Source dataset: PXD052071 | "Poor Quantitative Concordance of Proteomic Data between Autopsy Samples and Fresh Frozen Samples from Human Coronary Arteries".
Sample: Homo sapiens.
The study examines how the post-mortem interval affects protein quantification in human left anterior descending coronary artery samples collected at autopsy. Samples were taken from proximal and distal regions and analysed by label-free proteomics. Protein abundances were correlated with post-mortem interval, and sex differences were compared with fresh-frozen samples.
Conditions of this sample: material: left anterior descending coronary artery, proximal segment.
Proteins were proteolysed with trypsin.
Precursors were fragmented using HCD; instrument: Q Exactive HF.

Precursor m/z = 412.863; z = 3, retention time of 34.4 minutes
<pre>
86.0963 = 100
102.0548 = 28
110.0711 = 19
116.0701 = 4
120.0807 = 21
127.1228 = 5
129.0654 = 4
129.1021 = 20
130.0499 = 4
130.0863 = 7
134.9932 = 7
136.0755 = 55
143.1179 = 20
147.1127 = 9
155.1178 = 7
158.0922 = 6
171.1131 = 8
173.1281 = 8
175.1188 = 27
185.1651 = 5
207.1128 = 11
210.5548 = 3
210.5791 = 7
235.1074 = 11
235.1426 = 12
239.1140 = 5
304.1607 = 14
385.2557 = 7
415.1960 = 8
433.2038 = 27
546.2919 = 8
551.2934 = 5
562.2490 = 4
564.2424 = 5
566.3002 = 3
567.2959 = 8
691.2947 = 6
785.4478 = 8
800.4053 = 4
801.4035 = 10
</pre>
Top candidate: [Delta:H(2)C(2)]-KYDEELEER
Reliability: weak, 60%
Peaks accounted for: 175.1188 = y1 +R, 304.1607 = y2 +E, 546.2919 = y4 +LE, 155.1178 = b1 +[Delta:H(2)C(2)]-K, 433.2038 = b3 +YD, 562.2490 = b4 +E, 691.2947 = b5 +E, 158.0922 = y1-NH3, 415.1960 = b3-H2O, 127.1228 = a1, 86.0963 = immonium L/I, 102.0548 = immonium E, 136.0755 = immonium Y